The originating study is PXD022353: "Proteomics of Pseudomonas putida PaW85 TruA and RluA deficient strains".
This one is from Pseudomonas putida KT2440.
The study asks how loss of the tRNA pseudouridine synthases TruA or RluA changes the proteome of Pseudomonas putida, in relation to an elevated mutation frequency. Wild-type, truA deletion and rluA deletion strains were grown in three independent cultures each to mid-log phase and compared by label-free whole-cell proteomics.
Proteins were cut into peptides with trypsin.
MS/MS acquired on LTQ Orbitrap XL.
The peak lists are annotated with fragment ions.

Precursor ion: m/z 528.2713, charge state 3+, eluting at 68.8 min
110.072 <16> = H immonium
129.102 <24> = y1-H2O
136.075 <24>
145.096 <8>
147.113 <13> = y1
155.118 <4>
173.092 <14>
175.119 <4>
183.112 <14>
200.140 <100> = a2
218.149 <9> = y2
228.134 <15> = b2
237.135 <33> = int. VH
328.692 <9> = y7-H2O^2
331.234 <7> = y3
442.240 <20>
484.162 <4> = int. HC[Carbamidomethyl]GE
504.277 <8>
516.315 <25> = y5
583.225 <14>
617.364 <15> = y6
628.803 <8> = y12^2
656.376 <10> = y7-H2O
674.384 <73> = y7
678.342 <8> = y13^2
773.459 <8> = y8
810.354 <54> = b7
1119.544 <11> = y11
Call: NIVHC[Carbamidomethyl]GEVGTGQIAK
How sure: 99%
Close rivals: none close
Modified residues: carbamidomethylation on C5
Calculated monoisotopic mass: 1581.7933 Da
Precursor error: -0.8 ppm
Intensity explained: 80%
Bond coverage: 10 of 14
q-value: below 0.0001
Protein's organism: Pseudomonas putida
Neutral mass: 1581.792 Da